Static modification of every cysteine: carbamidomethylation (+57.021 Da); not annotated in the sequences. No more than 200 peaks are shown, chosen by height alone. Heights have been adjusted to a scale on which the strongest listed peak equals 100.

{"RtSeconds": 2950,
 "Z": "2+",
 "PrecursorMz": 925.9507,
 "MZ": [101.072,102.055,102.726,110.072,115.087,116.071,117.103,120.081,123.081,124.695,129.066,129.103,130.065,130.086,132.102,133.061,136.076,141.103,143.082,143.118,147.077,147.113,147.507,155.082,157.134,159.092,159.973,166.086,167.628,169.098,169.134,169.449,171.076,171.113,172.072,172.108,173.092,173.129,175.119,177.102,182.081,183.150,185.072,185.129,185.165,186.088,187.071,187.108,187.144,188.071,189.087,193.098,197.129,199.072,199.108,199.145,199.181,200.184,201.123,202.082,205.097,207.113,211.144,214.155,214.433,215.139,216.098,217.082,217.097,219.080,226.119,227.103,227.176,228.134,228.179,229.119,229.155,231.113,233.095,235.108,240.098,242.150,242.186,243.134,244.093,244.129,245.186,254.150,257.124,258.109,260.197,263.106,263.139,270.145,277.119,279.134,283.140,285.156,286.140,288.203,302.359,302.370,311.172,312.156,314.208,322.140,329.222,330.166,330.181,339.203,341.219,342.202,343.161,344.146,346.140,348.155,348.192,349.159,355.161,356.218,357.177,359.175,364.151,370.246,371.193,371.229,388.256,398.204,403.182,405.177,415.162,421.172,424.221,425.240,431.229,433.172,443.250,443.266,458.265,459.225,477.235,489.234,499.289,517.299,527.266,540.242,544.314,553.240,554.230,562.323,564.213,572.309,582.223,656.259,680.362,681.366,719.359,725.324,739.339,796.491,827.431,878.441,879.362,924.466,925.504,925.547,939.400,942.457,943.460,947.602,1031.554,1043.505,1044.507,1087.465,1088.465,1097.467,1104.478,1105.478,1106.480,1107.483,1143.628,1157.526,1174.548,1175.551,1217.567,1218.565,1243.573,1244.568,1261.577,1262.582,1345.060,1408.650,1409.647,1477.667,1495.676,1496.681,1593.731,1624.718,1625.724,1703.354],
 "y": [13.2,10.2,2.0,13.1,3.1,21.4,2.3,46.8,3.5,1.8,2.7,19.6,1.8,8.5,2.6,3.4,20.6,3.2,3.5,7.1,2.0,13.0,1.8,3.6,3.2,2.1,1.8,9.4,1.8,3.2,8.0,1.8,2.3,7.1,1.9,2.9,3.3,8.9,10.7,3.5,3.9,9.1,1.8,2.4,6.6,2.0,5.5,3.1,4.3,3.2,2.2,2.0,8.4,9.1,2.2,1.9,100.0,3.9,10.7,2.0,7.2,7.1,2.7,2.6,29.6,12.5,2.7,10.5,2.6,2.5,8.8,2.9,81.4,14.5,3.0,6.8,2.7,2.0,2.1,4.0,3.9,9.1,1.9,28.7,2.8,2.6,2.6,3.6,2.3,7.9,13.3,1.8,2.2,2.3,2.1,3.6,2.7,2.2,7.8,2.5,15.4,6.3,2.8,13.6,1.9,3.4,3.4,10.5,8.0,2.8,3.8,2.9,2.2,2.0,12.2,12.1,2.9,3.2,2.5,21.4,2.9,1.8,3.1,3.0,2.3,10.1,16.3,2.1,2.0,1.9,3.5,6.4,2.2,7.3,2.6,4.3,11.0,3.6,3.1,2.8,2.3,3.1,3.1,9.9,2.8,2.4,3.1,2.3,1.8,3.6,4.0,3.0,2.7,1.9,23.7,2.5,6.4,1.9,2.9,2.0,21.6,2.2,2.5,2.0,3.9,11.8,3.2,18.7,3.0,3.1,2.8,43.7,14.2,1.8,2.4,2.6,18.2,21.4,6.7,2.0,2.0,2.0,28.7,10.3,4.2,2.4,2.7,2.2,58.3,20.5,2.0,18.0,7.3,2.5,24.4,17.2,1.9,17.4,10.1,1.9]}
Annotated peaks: 101.072: imm. Q | 102.055: imm. E | 120.081: imm. F | 129.103: y1-H2O | 130.086: y1-NH3 | 136.076: imm. Y | 147.113: y1 | 189.087: internal ES-CO | 199.072: internal ES-H2O | 199.181: a2 | 200.184: a2 isotope | 207.113: internal SF-CO | 214.155: internal QL-CO | 215.139: internal LE-CO | 217.082: internal ES | 217.097: internal SF-H2O | 219.080: internal SM | 227.176: b2 | 228.179: b2 isotope | 233.095: internal MT | 235.108: internal SF | 240.098: internal EQ-H2O | 242.150: internal QL | 242.186: y2-H2O | 243.134: internal LE | 258.109: internal EQ | 260.197: y2 | 312.156: internal LES-H2O | 322.140: internal SFS | 330.166: internal LES | 346.140: internal ESF-H2O | 356.218: b3 | 364.151: internal ESF | 370.246: y3-H2O | 371.193: internal EQL | 371.229: y3-NH3 | 388.256: y3 | 421.172: internal YEQ | 425.240: b4-H2O | 443.250: b4 | 477.235: internal LESF | 499.289: y4-H2O | 517.299: y4 | 572.309: b5-H2O | 680.362: y5 | 681.366: y5 isotope | 739.339: y12-H2O++ | 827.431: y6 | 942.457: y7 | 943.460: y7 isotope | 1043.505: y8 | 1044.507: y8 isotope | 1157.526: y9-NH3 | 1174.548: y9 | 1175.551: y9 isotope | 1243.573: y10-H2O | 1244.568: y10-H2O isotope | 1261.577: y10 | 1262.582: y10 isotope | 1408.650: y11 | 1409.647: y11 isotope | 1477.667: y12-H2O | 1495.676: y12 | 1496.681: y12 isotope | 1624.718: y13 | 1625.724: y13 isotope
ID: ILESFSMTDFYEQLK, 0.99
Modifications: none; Precursor error: +3.3 ppm; Explained intensity: 61%; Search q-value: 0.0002; Neutral mass: 1849.887 Da; Specificity: one end was not made by the enzyme; Residues the ladder does not order: none

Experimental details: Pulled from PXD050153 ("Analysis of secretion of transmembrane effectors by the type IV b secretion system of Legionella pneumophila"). Organism(s): Legionella pneumophila. Enzyme: trypsin. Spectra from Q Exactive, fragmentation method HCD.